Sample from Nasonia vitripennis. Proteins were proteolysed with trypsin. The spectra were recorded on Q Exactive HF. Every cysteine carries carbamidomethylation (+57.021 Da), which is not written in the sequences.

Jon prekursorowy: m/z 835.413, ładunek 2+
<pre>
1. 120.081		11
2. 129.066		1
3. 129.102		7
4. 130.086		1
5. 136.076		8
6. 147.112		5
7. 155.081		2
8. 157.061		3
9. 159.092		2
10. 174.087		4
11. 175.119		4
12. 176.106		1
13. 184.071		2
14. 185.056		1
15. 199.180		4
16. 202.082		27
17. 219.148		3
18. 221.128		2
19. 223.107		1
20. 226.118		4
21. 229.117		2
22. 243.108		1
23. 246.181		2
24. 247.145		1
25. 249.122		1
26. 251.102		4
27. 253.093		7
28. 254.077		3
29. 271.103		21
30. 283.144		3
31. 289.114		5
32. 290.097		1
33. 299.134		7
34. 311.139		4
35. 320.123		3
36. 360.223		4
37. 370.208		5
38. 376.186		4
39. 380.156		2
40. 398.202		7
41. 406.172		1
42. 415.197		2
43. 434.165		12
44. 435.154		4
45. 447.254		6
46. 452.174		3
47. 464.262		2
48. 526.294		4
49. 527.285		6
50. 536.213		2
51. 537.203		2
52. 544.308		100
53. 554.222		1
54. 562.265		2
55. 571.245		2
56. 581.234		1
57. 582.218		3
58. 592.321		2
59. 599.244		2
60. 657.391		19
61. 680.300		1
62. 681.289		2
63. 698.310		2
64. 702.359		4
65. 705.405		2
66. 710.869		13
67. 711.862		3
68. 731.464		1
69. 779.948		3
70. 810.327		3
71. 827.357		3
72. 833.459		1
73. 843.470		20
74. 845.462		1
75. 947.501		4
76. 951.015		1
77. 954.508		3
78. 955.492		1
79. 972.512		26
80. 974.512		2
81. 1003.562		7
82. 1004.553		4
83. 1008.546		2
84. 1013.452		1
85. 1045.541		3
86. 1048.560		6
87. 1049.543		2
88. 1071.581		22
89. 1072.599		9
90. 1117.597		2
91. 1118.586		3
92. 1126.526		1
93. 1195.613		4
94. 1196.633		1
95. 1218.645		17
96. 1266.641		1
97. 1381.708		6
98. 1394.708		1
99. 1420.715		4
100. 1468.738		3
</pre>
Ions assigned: 544.308 y5, 202.082 b2, 972.512 y8, 1071.581 y9, 271.103 b3-H2O, 843.470 y7, 657.391 y6, 1218.645 y10, 434.165 b4-H2O, 120.081 Imm-F, 136.076 Imm-Y, 398.202 int PSNV, 299.134 int PSN, 129.102 y1-H2O, 527.285 y5-NH3, 447.254 y4, 1381.708 y11, 147.112 y1, 289.114 b3, 251.102 int SY, 174.087 a2, 526.294 y5-H2O, 435.154 b4-NH3, 360.223 y3, 311.139 int YF, 376.186 int FVE, 283.144 int YF-CO, 582.218 b5-NH3, 452.174 b4, 1468.738 y12, 954.508 y8-H2O, 219.148 int FV-CO, 810.327 b7-NH3, 827.357 b7, 562.265 int FVEW, 229.117 int VE, 246.181 y2, 599.244 b5, 681.289 b6-NH3, 698.310 b6, 184.071 b2-H2O, 415.197 int VEW, 159.092 Imm-W, 680.300 b6-H2O, 223.107 int SY-CO, 581.234 b5-H2O, 185.056 b2-NH3, 1126.526 b9, 247.145 int FV, 955.492 y8-NH3, 130.086 y1-NH3
Putative peptide: NSSYFVEWIPSNVK (confidence 99%)
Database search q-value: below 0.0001
From protein: Tubulin beta chain (100114292, A0A7M7G7H9)
Measured neutral mass: 1668.811 Da
Residues whose order the peaks leave open: N1-S2